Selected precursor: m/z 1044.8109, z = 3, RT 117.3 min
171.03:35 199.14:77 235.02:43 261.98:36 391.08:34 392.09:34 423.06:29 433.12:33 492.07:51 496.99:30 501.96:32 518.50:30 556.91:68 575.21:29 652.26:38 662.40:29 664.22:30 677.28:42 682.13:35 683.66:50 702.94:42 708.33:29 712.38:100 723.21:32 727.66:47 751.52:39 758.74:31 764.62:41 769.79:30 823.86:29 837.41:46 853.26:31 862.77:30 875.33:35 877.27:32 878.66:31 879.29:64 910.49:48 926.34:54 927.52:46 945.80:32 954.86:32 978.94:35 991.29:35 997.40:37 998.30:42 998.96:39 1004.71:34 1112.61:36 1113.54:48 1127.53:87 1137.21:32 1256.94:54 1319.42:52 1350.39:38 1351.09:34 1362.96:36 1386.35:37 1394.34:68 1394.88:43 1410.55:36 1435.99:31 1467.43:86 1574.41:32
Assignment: VVFSM(ox)DGQEQSGEGEGNGPVDATLHAIESR (99%)
Modifications: oxidation on M5
Precursor mass error: +0.2 ppm
Matched intensity: 34%
Bond coverage: 12 of 29
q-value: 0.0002
From protein: 2-isopropylmalate synthase (leuA, Q0KCT8)
Location: 412-441
Organism: Cupriavidus necator
Stretches of unproven order: M5-Q10, G12-E13, G14-V20, A22-L24, A26-I27, S29-R30
Fragment annotation: 171.03 -> a2 | 199.14 -> b2 | 261.98 -> y2 | 391.08 -> y3 | 433.12 -> b4 | 556.91 -> y10++ | 575.21 -> y5 | 712.38 -> y6 | 926.34 -> y8 or y18++ | 954.86 -> y19++ | 978.94 -> y28+++ | 997.40 -> y9 | 998.30 -> y20++ | 1112.61 -> y10 | 1350.39 -> y26++ | 1394.34 -> y27++ | 1410.55 -> b13 | 1435.99 -> b28++ | 1467.43 -> b14 or y28++

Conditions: The sample was obtained from Cupriavidus necator H16. The sample: strain: H16 (ATCC 17699); material: cell pellet; medium: defined minimal medium DSM 55 modified. Protein digestion was performed with trypsin. The data come from Orbitrap Fusion Lumos. Fragment masses are of low resolution, good to about 0.5 m/z.